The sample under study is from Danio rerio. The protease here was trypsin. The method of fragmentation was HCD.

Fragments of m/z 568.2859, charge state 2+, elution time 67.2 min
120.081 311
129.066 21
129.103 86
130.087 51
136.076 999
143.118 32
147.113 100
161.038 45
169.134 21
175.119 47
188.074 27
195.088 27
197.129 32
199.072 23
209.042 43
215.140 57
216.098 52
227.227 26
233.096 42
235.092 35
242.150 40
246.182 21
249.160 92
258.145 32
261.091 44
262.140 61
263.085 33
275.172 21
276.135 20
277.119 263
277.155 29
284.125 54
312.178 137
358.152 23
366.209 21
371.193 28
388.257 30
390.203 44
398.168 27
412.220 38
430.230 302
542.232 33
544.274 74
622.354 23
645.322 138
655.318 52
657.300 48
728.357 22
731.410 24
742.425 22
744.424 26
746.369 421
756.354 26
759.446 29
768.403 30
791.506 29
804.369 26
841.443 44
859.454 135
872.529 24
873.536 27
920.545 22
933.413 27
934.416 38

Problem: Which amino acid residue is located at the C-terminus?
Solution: The residue is lysine (K).

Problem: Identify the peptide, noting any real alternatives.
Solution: [+42.0106]-AYLTTNPADK, very strong

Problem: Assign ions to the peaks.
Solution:
129.103,y1-H2O
130.087,y1-NH3
136.076,immonium Y
147.113,y1
197.129,int(LT-H2O)
215.140,int(LT)
216.098,int(TN)
249.160,int(YL-CO)
262.140,y2
277.119,b2
277.155,int(YL)
284.125,int(PAD)
390.203,b3
398.168,int(NPAD)
412.220,y4-H2O
430.230,y4
544.274,y5
645.322,y6
728.357,y7-H2O
746.369,y7
841.443,y8-H2O
859.454,y8

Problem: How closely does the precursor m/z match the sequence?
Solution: m/z calculated: 568.2851. Resulting error: +1.4 ppm.

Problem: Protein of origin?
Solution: Signal recognition particle 19 kDa protein (srp19, Q7T3C9), residues 2 to 11.